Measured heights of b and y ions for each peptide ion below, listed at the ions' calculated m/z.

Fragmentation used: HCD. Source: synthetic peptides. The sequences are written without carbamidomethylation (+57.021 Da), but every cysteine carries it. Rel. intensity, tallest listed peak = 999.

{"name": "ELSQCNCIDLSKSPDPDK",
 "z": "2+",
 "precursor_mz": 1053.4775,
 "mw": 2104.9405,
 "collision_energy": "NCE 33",
 "peaks": [[147.113, 100, "y1"], [243.134, 80, "b2"], [262.140, 100, "y2"], [359.193, 999, "y3"], [474.219, 30, "y4"], [571.272, 320, "y5"], [658.304, 330, "y6"], [732.298, 20, "b6"], [786.399, 100, "y7"], [824.869, 50, "y14++"], [873.431, 210, "y8"], [888.898, 20, "y15++"], [892.329, 30, "b7"], [932.414, 110, "y16++"], [986.515, 150, "y9"], [1101.542, 220, "y10"], [1214.626, 70, "y11"], [1374.657, 80, "y12"], [1488.700, 70, "y13"], [1648.731, 30, "y14"]]}

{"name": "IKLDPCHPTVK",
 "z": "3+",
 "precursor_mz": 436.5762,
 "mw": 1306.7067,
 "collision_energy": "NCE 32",
 "peaks": [[147.113, 230, "y1"], [222.644, 50, "y4++"], [242.186, 120, "b2"], [246.181, 120, "y2"], [291.174, 30, "y5++"], [347.229, 80, "y3"], [355.270, 40, "b3"], [371.189, 40, "y6++"], [419.716, 999, "y7++"], [444.282, 470, "y4"], [470.297, 80, "b4"], [477.229, 130, "y8++"], [531.774, 10, "b9++"], [533.771, 40, "y9++"], [581.341, 150, "y5"], [597.819, 100, "y10++"], [727.381, 20, "b6"], [741.371, 100, "y6"], [838.424, 330, "y7"], [864.440, 10, "b7"], [953.451, 60, "y8"], [1066.535, 20, "y9"]]}

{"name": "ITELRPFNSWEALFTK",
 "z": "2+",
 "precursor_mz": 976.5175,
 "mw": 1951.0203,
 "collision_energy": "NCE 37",
 "peaks": [[147.113, 529, "y1"], [215.139, 180, "b2"], [248.160, 999, "y2"], [344.182, 120, "b3"], [395.229, 599, "y3"], [457.266, 50, "b4"], [486.269, 20, "b8++"], [508.313, 150, "y4"], [529.785, 100, "b9++"], [579.350, 140, "y5"], [613.367, 420, "b5"], [622.825, 80, "b10++"], [670.338, 30, "y11++"], [687.346, 140, "b11++"], [708.393, 50, "y6"], [722.865, 80, "b12++"], [857.488, 70, "b7"], [971.531, 160, "b8"], [1058.563, 440, "b9"], [1095.547, 20, "y9"], [1242.615, 20, "y10"], [1244.642, 290, "b10"], [1339.668, 30, "y11"], [1373.685, 490, "b11"], [1444.722, 370, "b12"], [1557.806, 170, "b13"], [1704.874, 60, "b14"]]}

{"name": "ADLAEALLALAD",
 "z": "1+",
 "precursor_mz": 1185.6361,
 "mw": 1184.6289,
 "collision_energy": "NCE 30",
 "peaks": [[300.155, 250, "b3"], [371.193, 290, "b4"], [500.235, 539, "b5"], [571.272, 679, "b6"], [684.356, 999, "b7"], [797.440, 559, "b8"], [868.477, 300, "b9"], [981.562, 30, "b10"]]}

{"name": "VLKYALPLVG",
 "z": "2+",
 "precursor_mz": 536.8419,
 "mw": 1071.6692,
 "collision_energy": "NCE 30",
 "peaks": [[175.108, 609, "y2"], [213.160, 120, "b2"], [288.192, 30, "y3"], [341.255, 20, "b3"], [344.723, 30, "b6++"], [385.245, 290, "y4"], [393.250, 679, "b7++"], [449.792, 90, "b8++"], [498.329, 60, "y5"], [499.326, 20, "b9++"], [575.355, 120, "b5"], [688.439, 559, "b6"], [785.492, 210, "b7"], [860.524, 110, "y8"], [898.576, 999, "b8"], [973.608, 20, "y9"]]}